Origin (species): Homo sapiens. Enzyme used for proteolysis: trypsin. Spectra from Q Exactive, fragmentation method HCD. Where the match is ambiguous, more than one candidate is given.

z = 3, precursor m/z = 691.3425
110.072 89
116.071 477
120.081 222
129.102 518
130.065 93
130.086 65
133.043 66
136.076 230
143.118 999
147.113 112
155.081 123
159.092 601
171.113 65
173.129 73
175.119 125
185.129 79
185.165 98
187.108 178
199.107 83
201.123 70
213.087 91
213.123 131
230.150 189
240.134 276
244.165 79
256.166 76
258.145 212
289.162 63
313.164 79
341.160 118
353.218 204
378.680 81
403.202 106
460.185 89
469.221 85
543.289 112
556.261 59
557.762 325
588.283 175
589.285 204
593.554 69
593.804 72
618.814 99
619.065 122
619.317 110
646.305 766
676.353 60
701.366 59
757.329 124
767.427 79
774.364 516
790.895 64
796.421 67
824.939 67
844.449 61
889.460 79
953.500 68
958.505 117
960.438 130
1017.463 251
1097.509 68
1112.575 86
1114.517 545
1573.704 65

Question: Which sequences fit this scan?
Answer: (+57.02)-ISIKPTC(+57.02)TPGWQGWNNR, 90%

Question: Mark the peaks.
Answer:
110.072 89 ?
116.071 477 ?
120.081 222 ?
129.102 518 ?
130.065 93 ?
130.086 65 ?
133.043 66 imm(C(cam))
136.076 230 ?
143.118 999 a1
147.113 112 ?
155.081 123 int(PG)
159.092 601 imm(W)
171.113 65 b1
173.129 73 int(SI-28)
175.119 125 y1
185.129 79 ?
185.165 98 ?
187.108 178 ?
199.107 83 int(PT)
201.123 70 int(SI)
213.087 91 ?
213.123 131 ?
230.150 189 a2
240.134 276 b2-18
244.165 79 ?
256.166 76 ?
258.145 212 b2
289.162 63 y2
313.164 79 ?
341.160 118 int(PGW)
353.218 204 b3-18
378.680 81 ?
403.202 106 y3
460.185 89 int(PTC(+57.02)T)
469.221 85 int(PGWQ)
543.289 112 ?
556.261 59 ?
557.762 325 y9^2
588.283 175 ?
589.285 204 y4
593.554 69 ?
593.804 72 ?
618.814 99 ?
619.065 122 ?
619.317 110 ?
646.305 766 y5
676.353 60 ?
701.366 59 ?
757.329 124 ?
767.427 79 ?
774.364 516 y6
790.895 64 ?
796.421 67 ?
824.939 67 ?
844.449 61 ?
889.460 79 ?
953.500 68 ?
958.505 117 b8
960.438 130 y7
1017.463 251 y8
1097.509 68 ?
1112.575 86 b10
1114.517 545 y9
1573.704 65 y13

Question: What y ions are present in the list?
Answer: y1, y2, y3, y4, y5, y6, y7, y8, y9 and y13.